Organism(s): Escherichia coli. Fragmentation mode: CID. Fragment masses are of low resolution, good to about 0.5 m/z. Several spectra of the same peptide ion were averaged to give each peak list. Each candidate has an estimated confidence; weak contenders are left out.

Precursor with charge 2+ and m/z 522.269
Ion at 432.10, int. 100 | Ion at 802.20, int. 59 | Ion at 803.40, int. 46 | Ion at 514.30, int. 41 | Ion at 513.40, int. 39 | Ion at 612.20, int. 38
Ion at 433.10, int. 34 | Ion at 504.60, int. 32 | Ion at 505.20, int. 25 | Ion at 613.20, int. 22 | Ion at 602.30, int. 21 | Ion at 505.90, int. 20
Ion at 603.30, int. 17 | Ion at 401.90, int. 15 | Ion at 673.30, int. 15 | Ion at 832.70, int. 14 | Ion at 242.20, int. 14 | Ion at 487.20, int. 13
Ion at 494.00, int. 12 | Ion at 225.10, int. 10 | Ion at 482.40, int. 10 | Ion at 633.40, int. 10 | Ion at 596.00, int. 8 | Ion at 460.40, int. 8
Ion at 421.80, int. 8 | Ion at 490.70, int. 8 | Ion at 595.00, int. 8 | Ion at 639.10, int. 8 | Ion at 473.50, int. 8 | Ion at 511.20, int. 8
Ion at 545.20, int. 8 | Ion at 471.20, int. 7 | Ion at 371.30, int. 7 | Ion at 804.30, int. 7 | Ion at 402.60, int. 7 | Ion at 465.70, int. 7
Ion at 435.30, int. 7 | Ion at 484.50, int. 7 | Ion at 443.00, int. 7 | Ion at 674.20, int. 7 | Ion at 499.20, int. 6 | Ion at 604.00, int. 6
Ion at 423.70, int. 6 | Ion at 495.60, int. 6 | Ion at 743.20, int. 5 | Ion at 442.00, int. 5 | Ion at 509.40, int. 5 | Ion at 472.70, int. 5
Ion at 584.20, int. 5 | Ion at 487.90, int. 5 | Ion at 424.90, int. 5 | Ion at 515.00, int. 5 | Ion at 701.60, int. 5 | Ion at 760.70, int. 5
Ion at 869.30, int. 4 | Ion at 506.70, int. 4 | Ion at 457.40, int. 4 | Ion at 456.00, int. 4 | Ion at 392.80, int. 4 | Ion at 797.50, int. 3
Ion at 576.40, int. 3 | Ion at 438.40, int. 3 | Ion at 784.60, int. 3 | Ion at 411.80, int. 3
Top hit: LQEAGIPC[Carbamidomethyl]R
Estimated confidence: 0.99
Competing matches: none found
Mods: carbamidomethylation on C8
Molecular formula: C43H74N14O14S
Theoretical neutral mass: 1042.5230 Da
Taxon: Escherichia coli
Residues whose order the peaks leave open: L1-Q2, P7-C8
Ions assigned: 432.10 y3, 545.20 y4, 602.30 y5, 673.30 y6, 802.20 y7, 401.90 y7^2, 242.20 b2, 371.30 b3, 499.20 b5, 612.20 b6, 869.30 b8, 225.10 b2-NH3, 513.40 prec-H2O^2, 433.10 y3 13C, 674.20 y6 13C